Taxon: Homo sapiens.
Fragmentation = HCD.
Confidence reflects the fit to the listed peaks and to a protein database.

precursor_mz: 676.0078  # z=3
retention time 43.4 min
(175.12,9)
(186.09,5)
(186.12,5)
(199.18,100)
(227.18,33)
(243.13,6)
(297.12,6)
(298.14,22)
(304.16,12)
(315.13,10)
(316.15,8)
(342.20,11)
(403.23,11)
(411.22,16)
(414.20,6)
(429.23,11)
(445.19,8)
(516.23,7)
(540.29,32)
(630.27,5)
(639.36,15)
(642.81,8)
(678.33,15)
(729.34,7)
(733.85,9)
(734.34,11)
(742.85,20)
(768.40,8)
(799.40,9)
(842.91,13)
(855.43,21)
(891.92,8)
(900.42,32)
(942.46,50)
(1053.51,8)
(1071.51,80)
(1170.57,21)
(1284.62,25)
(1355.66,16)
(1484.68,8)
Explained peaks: y1 +R at 175.12, y2 +E at 304.16, y3 +V at 403.23, y4 +H at 540.29, y5 +V at 639.36, y6 +E at 768.40, y7 +S at 855.43, y8 +S at 942.46, y9 +E at 1071.51, y10 +V at 1170.57, y11 +N at 1284.62, y11^2+ at 642.81, y12 +A at 1355.66, y12^2+ at 678.33, y13 +E at 1484.68, y13^2+ at 742.85, y14^2+ +I at 799.40, y15^2+ +S at 842.91, y16^2+ +D at 900.42, b2 +LI at 227.18, b3 +D at 342.20, b4 +S at 429.23, y13-18^2+ at 733.85, y13-17^2+ at 734.34, y16-17^2+ at 891.92, b4-18 at 411.22, a2 at 199.18, AN internal at 186.09, IE internal at 243.13, EAN-18 internal at 297.12, IDS-18 internal at 298.14, EAN internal at 315.13, IDS internal at 316.15, EANV internal at 414.20, DSIE internal at 445.19
ID: LIDSIEANVESSEVHVER (prob. 0.99)
Chemical formula: C85H140N24O33
Explained intensity: 95%
Source protein: Syntaxin-12 (STX12, Q86Y82)
Organism: Homo sapiens
Neutral mass: 2025.002 Da
Order taken from the database: none